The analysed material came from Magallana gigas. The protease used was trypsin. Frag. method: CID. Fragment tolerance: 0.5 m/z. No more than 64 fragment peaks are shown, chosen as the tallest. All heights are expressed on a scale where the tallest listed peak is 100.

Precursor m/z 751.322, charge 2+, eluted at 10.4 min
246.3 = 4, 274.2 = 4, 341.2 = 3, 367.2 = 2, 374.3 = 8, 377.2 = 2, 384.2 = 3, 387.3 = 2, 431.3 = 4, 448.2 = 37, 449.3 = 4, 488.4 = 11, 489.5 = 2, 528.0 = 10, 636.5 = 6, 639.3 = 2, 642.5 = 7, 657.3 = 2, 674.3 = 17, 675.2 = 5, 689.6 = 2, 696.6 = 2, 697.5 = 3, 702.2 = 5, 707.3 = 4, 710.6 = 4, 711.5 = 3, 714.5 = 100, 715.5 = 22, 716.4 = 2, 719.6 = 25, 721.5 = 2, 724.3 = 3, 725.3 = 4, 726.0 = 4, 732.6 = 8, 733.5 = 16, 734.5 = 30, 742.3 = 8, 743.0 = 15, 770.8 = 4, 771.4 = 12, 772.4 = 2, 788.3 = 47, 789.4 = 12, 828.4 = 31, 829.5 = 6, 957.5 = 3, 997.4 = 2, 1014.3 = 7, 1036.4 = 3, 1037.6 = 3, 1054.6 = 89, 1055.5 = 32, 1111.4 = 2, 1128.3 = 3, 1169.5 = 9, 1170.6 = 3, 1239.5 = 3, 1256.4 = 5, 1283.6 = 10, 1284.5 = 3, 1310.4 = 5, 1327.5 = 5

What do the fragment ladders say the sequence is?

The precursor has m/z 751.322 and charge 2+, which gives a neutral mass of 1500.629 Da.

Stepping through the y ions from the C-terminus, beginning from water plus a proton (19.018):
y2 246.3: +227.3 = possibly A + R, or K/Q + V, or L/I + N (order not shown)
y3 374.3: +128.0 = K/Q
y4 488.4: +114.1 = N
y6 714.5: +226.1 = possibly E + P, or L/I + L/I (order not shown)
y7 828.4: +113.9 = N
y8 957.5: +129.1 = E
y9 1054.6: +97.1 = P
y10 1169.5: +114.9 = D
y11 1283.6: +114.1 = N
Spacing between the final y ion and MH+: 218.0 = possibly A + F, or A + M(+15.99), or C + D, or M + S (order not shown)

We read the b series from the N-terminus, starting from a proton (1.007):
b 448.2: +447.2 = an unresolved gap
b 674.3: +226.1 = possibly E + P, or L/I + L/I (order not shown)
b 788.3: +114.0 = N
b 1014.3: +226.0 = possibly E + P, or L/I + L/I (order not shown)
b 1128.3: +114.0 = N
b 1256.4: +128.1 = K/Q
b 1327.5: +71.1 = A
Interval from the last b ion to the full peptide (MH+ less H2O): 156.1 = R

Partial sequence: <gap 218.0>NDPEN<gap 226.0>N(K/Q)AR.

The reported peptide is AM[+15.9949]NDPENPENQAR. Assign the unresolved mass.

AM[+15.9949] accounts for the 218.0 gap (calc. 218.073).
PE accounts for the 226.0 gap (calc. 226.095).
Peptide mass: 1500.626 Da (calculated).

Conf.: 0.99
Fragment ions: y2 at 246.3, y3 at 374.3, b4 at 448.2, b4 isotope at 449.3, y4 at 488.4, y4 isotope at 489.5, y9^2+ at 528.0, y11^2+ at 642.5, b6-NH3 at 657.3, b6 at 674.3, b6 isotope at 675.2, y6 at 714.5, y6 isotope at 715.5, prec-H2O^2+ at 742.3, b7-NH3 at 771.4, b7-NH3 isotope at 772.4, b7 at 788.3, b7 isotope at 789.4, y7 at 828.4, y7 isotope at 829.5, y8 at 957.5, b9-NH3 at 997.4, b9 at 1014.3, y9-H2O at 1036.4, y9-NH3 at 1037.6, y9 at 1054.6, y9 isotope at 1055.5, b10-NH3 at 1111.4, b10 at 1128.3, y10 at 1169.5, y10 isotope at 1170.6, b11-NH3 at 1239.5, b11 at 1256.4, y11 at 1283.6, y11 isotope at 1284.5, b12 at 1327.5